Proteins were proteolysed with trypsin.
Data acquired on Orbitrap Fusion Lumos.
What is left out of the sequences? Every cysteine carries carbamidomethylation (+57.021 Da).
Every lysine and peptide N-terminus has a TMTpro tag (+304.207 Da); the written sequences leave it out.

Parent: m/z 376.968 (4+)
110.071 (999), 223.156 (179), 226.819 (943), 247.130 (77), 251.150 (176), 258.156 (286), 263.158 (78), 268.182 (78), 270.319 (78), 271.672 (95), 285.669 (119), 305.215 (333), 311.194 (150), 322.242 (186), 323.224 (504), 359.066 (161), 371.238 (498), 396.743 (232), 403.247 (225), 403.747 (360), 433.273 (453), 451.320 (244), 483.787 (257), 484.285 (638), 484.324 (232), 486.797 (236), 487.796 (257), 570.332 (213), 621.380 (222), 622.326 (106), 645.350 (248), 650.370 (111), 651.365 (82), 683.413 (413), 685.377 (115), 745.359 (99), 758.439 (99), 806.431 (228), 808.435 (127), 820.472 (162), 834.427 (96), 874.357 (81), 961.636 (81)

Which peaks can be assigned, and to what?
685.377 is y5 | 433.273 is b1 | 570.332 is b2 | 285.669 is b2^2+ | 683.413 is b3 | 820.472 is b4 | 258.156 is y2-CH4SO | 371.238 is y3-CH4SO | 484.324 is y4-CH4SO | 621.380 is y5-CH4SO | 758.439 is y6-CH4SO | 110.071 is Imm-H | 305.215 is cleaved tag

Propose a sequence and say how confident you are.
QHIHHLIM(+15.99)R, 90%